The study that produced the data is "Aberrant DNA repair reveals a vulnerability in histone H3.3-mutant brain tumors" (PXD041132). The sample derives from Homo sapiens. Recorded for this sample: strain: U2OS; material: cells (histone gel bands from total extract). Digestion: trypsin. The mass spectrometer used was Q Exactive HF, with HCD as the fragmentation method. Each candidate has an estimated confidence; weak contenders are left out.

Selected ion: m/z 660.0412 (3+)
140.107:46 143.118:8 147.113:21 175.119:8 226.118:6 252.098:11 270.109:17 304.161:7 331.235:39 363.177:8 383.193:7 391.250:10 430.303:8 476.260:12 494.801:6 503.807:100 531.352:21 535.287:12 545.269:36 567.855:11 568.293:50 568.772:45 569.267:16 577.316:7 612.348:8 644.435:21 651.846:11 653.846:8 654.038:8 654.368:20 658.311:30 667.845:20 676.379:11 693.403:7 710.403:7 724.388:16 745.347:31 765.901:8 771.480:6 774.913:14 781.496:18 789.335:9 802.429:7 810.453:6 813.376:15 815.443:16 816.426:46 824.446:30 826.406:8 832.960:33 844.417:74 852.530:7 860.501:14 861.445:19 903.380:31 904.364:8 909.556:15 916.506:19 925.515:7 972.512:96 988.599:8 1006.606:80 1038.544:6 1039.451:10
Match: AVSREDSVKPGAHLTVK(prop)K, 90%
Mods: propionylation on K17
Intensity explained: 64%
Source protein: Heterogeneous nuclear ribonucleoprotein A3 (HNRNPA3, P51991)
Peak assignments: a_2 143.118 | y_1 147.113 | PGA internal 226.118 | y_2 331.235 | PGAH internal 363.177 | y_6++ 391.250 | y_3 430.303 | PGAHL internal 476.260 | y_9-H2O++ 494.801 | y_9++ 503.807 | y_4 531.352 | b_10++ 535.287 | y_10++ 567.855 | y_5 644.435 | p-H2O+++ 654.038 | p-NH3+++ 654.368 | b_6 658.311 | b_13++ 667.845 | b_14++ 724.388 | b_7 745.347 | b_15-H2O++ 765.901 | b_15++ 774.913 | y_6 781.496 | b_16-H2O++ 815.443 | a_8 816.426 | b_16++ 824.446 | b_8-H2O 826.406 | b_8 844.417 | y_7 852.530 | y_8 909.556 | b_17++ 916.506 | b_9 972.512 | y_9-H2O 988.599 | y_9 1006.606